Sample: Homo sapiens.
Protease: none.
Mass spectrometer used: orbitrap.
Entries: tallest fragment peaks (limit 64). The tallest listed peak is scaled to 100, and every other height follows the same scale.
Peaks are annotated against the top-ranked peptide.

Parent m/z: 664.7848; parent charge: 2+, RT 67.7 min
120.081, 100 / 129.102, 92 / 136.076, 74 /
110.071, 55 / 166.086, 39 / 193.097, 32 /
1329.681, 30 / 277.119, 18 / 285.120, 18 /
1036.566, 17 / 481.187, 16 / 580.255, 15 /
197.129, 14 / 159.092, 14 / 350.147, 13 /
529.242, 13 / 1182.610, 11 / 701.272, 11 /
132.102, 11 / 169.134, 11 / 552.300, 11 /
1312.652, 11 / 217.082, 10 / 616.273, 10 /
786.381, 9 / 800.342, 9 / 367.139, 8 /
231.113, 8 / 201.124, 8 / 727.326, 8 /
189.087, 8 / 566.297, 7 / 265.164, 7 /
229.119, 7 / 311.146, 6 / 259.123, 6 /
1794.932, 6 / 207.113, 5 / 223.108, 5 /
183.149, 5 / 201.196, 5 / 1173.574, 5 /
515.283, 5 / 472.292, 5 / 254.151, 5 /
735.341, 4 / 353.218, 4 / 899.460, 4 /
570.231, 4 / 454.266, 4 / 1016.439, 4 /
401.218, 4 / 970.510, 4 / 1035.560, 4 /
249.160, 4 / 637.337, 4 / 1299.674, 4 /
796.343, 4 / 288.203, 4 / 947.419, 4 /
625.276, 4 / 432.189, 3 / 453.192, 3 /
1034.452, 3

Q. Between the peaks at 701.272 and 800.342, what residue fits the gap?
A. For a gap of 99.070, the match is valine (V), with residue mass 99.068.

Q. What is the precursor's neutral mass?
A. The expression (m/z − 1.00728) × 2 evaluates to 1327.555 Da.

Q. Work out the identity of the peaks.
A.
- 120.081: Imm-F
- 136.076: Imm-Y
- 110.071: Imm-H
- 166.086: y1
- 193.097: a2
- 277.119: y2-H2O
- 481.187: int(PDHM)
- 580.255: int(PDHMV)
- 350.147: int(PDH)
- 701.272: b6
- 217.082: int(SE)
- 800.342: b7
- 727.326: int(PDHMVF)
- 189.087: int(SE-CO)
- 570.231: b5
- 1016.439: b9-H2O
- 947.419: b8
- 1034.452: b9

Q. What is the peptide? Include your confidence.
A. GYPDHMVFSEF [98%]